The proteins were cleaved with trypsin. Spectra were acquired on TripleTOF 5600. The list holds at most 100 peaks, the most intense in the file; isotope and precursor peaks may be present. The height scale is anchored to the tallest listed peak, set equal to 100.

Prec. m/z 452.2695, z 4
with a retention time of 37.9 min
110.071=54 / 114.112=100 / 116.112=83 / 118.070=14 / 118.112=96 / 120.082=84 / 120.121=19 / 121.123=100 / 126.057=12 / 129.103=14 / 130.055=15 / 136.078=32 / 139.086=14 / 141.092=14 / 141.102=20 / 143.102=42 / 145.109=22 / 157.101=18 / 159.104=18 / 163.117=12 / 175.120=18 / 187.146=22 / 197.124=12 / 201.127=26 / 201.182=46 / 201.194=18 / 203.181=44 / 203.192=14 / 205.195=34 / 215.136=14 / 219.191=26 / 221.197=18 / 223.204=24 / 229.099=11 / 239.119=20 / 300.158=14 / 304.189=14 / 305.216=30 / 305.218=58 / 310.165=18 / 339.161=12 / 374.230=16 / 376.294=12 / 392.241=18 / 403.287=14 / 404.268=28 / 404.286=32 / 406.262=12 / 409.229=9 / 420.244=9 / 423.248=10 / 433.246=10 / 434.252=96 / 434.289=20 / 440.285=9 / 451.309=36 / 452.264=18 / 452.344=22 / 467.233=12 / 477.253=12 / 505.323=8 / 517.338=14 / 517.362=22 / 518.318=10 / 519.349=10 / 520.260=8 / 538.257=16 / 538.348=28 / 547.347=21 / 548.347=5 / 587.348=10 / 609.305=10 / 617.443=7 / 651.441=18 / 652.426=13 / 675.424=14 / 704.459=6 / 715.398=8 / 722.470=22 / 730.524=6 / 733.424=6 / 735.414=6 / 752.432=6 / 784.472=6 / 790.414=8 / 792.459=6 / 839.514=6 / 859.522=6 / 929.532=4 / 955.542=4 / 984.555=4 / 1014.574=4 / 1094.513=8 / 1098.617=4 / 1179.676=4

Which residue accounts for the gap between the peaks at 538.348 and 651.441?
Observed difference: 113.093. Matching residue: leucine or isoleucine (L/I). Residue mass: 113.084.

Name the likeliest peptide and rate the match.
(+304.21)-EIADITHALSK(+304.21) (prob. 99%)

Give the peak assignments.
110.071: immonium H
114.112: reporter
116.112: reporter
118.112: reporter
120.121: reporter
406.262: a1
434.252: b1
434.289: y1-NH3
519.349: a2
538.348: y2
547.347: b2
548.347: b2 iso1
651.441: y3
704.459: y4-H2O
715.398: b4-H2O
722.470: y4
859.522: y5
929.532: b6-H2O

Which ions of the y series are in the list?
y2, y3, y4 and y5.